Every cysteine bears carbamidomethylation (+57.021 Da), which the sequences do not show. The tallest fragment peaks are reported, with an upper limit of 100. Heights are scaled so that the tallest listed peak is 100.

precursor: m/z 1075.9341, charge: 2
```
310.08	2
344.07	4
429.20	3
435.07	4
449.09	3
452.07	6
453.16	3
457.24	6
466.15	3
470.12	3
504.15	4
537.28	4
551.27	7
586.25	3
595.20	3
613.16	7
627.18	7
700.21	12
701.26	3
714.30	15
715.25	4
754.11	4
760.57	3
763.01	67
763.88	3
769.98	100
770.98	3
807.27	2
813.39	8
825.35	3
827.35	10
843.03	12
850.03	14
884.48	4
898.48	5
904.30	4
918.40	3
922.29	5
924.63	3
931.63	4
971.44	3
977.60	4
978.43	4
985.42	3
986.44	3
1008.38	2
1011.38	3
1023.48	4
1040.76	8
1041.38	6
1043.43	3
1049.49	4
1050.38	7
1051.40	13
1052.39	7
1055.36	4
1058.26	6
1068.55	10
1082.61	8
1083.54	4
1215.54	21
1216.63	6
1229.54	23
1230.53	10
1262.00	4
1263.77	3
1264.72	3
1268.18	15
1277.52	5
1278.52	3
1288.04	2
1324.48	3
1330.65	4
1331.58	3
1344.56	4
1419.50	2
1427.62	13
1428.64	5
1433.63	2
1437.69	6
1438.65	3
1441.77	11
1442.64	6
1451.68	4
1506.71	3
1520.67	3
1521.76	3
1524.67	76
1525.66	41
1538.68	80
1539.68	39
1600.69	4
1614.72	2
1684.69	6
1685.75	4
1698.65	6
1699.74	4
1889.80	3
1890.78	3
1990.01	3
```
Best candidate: none found
Observed mass: 2149.854 Da

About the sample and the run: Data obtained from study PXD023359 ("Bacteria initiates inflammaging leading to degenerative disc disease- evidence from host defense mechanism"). Source organism: Homo sapiens. Conditions of this sample: clinical group: herniated disc. Protease: trypsin. Instrument used: LTQ Orbitrap Velos. Fragmentation used: CID. Low-resolution MS/MS; allow 0.5 m/z on fragment masses.